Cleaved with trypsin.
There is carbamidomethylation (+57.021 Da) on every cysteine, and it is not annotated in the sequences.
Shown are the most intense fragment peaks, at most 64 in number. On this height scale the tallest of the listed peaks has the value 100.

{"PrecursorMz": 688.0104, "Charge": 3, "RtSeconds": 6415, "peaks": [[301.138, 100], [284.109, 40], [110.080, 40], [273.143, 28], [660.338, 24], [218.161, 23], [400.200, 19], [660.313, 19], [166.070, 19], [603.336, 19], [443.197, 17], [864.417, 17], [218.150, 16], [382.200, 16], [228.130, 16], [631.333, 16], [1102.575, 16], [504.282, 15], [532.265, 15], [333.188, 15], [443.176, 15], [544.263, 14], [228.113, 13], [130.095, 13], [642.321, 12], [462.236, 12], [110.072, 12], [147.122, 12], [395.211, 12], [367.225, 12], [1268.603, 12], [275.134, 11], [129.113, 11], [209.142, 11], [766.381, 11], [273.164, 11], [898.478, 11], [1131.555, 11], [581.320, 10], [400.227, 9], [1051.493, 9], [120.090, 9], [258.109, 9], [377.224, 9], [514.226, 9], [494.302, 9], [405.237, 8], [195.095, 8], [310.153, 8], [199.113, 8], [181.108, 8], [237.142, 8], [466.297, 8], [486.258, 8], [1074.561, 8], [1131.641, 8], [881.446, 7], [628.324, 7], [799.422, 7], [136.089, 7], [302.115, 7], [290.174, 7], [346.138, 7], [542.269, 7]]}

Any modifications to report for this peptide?
No, none to report.

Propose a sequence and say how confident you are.
- YHVSGLHHGPIGFPTEDAK: confident

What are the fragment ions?
400.200 b3, 660.313 y6, 864.417 y8, 218.150 y2, 642.321 y6-H2O, 110.072 Imm-H, 1268.603 y12, 1131.555 y11, 1074.561 y10, 881.446 y17^2, 628.324 b12^2

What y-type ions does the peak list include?
y2, y6, y8, y10, y11, y12 and y17.

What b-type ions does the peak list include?
b3 and b12.